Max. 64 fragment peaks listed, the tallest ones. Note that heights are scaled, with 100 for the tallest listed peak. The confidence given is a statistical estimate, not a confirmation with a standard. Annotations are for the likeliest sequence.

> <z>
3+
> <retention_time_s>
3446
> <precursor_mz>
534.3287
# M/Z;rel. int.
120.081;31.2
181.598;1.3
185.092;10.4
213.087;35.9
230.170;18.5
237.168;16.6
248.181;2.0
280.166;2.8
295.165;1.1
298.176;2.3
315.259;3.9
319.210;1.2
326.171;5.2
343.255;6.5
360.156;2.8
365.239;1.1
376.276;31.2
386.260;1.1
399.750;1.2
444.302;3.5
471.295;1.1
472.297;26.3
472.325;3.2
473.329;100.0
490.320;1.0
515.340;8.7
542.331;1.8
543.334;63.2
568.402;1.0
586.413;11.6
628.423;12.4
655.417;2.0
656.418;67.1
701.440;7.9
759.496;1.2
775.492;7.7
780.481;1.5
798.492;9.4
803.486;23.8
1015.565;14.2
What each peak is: Imm-F at 120.081 | internal-PD-CO at 185.092 | internal-PD at 213.087 | cleaved tag at 230.170 | y2²⁺ at 237.168 | a1 at 315.259 | internal-PDL at 326.171 | b1 at 343.255 | internal-FPD at 360.156 | y1 at 376.276 | y5²⁺ at 399.750 | a2 at 444.302 | b2 at 472.297 | y2 at 473.329 | a3 at 515.340 | b3 at 543.334 | y3-H2O at 568.402 | y3 at 586.413 | a4 at 628.423 | b4 at 656.418 | y4 at 701.440 | a5 at 775.492 | y5-H2O at 780.481 | y5 at 798.492 | b5 at 803.486 | b7 at 1015.565
Putative IDs:
* (tmt)-LEALFPDLPK(tmt) - confident, 99%
Calculated monoisotopic mass: 1599.9642 Da
Intensity explained: 96%
Order taken from the database: none

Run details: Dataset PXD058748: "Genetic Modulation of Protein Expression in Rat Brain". This sample is of Rattus norvegicus origin. Experimental condition: material: whole brain. Proteins were subjected to digestion with trypsin. For these measurements the instrument was Orbitrap Fusion and fragmentation was done by HCD.